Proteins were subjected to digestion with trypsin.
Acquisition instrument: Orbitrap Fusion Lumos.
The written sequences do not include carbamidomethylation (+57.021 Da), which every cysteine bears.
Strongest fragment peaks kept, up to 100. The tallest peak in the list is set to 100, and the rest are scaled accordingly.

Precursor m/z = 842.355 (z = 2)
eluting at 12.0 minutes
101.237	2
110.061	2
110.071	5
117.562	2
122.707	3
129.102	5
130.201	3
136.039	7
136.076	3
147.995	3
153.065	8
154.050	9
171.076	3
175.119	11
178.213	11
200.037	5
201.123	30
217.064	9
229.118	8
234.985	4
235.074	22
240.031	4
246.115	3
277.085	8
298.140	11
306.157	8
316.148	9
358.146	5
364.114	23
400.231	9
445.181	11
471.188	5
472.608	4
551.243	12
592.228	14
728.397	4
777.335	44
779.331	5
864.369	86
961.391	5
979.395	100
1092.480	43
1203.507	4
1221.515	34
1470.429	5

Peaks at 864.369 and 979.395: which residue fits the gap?
A difference of 115.026 is observed; it matches aspartate (D), residue mass 115.027.

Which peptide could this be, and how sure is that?
DISM[Oxidation]EIDSPENMMR
Estimated probability: 0.99

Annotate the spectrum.
979.395	y8+
864.369	y7+
777.335	y6+
1092.480	y9+
1221.515	y10+
201.123	a2+
364.114	internal SM[Oxidation]E
235.074	internal SM[Oxidation]
592.228	b5+
551.243	y4+
298.140	b3-H2O+
175.119	y1+
217.064	internal SM[Oxidation]-H2O
316.148	b3+
277.085	internal M[Oxidation]E
306.157	y2+
229.118	b2+
961.391	y8-H2O+
1203.507	y10-H2O+

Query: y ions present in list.
y1, y2, y4, y6, y7, y8, y9 and y10.

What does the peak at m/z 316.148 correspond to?
Identity of m/z 316.148: b3+ - the first 3 residues (DIS), charge 1+.

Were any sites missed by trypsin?
Missed sites: 0.